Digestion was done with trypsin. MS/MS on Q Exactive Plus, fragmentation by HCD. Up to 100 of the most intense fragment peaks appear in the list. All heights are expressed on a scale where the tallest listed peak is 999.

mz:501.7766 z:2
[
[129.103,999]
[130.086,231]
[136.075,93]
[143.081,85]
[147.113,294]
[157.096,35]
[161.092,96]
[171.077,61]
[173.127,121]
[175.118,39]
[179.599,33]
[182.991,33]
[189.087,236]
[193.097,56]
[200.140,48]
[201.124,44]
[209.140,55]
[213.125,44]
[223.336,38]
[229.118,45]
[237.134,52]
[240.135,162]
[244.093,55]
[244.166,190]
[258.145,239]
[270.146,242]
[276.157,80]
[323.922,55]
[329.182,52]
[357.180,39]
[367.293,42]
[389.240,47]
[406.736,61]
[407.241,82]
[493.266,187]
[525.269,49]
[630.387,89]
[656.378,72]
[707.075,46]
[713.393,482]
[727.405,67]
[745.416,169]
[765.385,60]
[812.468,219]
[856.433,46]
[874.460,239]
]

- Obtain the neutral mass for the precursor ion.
  M = (m/z − 1.00728) × 2 = 1001.539 Da.

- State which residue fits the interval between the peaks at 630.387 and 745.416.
  Subtraction gives 115.029, which matches the residue mass of aspartate (D) (115.027).

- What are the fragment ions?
  147.113 y1+ +K, 276.157 y2+ +E, 389.240 y3+ +L, 630.387 y6+ +AGL, 745.416 y7+ +D, 874.460 y8+ +E, 258.145 b2+ +KE, 727.405 b7+, 856.433 b8+ +E, 129.103 y1-H2O+, 130.086 y1-NH3+, 240.135 b2-H2O+, 493.266 precursor-NH3++, 244.093 int DAG, 357.180 int DAGL

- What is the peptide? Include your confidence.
  * KEDAGLLEK (prob. 0.99)

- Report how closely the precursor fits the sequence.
  -0.7 ppm, based on a calculated m/z of 501.7769.

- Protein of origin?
  V-type proton ATPase subunit E (vatE, O00780), residues 136 to 144.

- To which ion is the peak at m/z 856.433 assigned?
  Identity of m/z 856.433: b8+ - the first 8 residues (KEDAGLLE), charge 1+.